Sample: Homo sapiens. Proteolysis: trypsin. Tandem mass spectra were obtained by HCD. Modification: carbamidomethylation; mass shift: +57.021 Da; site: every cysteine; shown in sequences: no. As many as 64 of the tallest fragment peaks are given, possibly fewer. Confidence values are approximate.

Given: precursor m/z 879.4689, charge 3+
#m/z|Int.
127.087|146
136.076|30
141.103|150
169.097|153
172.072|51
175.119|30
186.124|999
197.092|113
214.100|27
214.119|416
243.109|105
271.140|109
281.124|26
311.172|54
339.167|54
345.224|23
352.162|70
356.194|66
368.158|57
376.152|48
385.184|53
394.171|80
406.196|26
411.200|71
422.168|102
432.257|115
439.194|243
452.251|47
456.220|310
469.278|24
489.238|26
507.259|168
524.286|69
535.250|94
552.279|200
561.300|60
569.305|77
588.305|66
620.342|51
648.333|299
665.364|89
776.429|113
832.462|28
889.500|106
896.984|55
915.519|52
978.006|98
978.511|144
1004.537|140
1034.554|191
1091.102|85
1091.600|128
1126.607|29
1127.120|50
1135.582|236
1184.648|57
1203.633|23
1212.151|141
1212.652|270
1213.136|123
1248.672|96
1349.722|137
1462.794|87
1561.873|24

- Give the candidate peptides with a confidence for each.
  NVGNAILYETVLTIMDIKSESGLR (99%)

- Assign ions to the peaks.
  Imm-Y = 136.076, int. GN = 172.072, y1 = 175.119, a2 = 186.124, b2-NH3 = 197.092, b2 = 214.119, int. GNA = 243.109, b3 = 271.140, y3 = 345.224, int. GNAI = 356.194, b4-NH3 = 368.158, b4 = 385.184, int. LYE = 406.196, y4 = 432.257, b5-NH3 = 439.194, b5 = 456.220, b6-NH3 = 552.279, y5 = 561.300, b6 = 569.305, y6 = 648.333, b7-NH3 = 665.364, y7 = 776.429, y8 = 889.500, y17++ = 978.006, y17++ iso1 = 978.511, y9 = 1004.537, y18++ = 1034.554, y19++ = 1091.102, y19++ iso1 = 1091.600, y20++ = 1126.607, y10 = 1135.582, y22-NH3++ = 1203.633, y22++ = 1212.151, y22++ iso1 = 1212.652, y11 = 1248.672, y12 = 1349.722, y13 = 1462.794, y14 = 1561.873

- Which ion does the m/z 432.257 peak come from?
  m/z 432.257 is assigned as y4, that is, the last 4 residues (SGLR), charge 1+.

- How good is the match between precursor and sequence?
  The m/z calculates to 879.4703, so the error is -1.6 ppm.

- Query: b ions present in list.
  b2, b3, b4, b5 and b6.

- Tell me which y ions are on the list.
  y1, y3, y4, y5, y6, y7, y8, y9, y10, y11, y12, y13, y14, y17, y18, y19, y20 and y22.